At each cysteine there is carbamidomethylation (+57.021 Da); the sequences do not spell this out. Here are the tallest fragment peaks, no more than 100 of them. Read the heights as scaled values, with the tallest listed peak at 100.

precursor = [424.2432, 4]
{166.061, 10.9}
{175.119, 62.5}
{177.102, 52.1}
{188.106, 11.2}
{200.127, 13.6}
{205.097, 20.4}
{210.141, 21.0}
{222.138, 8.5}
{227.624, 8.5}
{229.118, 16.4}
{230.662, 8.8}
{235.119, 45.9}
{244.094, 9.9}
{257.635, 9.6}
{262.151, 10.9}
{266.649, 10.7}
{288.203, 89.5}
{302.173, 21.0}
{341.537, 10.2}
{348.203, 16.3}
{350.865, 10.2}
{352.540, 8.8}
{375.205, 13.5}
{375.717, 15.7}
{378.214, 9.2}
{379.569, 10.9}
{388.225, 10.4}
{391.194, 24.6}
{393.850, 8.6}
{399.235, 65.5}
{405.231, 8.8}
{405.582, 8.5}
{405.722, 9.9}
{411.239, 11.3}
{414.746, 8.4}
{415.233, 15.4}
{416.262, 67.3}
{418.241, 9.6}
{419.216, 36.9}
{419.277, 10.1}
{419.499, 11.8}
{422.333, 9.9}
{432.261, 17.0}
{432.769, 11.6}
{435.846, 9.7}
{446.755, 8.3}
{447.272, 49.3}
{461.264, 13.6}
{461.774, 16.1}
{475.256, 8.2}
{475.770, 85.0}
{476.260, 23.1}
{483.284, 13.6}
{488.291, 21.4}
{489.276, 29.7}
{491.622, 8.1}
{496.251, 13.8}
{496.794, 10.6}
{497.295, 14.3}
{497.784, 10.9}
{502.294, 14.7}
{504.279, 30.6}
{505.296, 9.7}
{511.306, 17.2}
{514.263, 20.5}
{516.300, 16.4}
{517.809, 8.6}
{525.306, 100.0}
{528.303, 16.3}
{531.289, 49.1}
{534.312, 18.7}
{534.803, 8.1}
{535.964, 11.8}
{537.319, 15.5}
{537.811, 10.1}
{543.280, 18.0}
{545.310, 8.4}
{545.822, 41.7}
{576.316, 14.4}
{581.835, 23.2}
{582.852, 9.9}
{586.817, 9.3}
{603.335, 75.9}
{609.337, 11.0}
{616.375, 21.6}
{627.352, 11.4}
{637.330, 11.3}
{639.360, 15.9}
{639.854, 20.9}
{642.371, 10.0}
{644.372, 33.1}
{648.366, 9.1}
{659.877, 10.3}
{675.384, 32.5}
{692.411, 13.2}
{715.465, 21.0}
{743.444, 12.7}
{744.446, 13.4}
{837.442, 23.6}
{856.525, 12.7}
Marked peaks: nothing assigned
Likeliest peptide: no peptide assigned
Neutral mass: 1692.944 Da

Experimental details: The origin of the sample is Homo sapiens. Proteins were cut into peptides with trypsin. MS instrument: Orbitrap Fusion Lumos | fragmentation: HCD.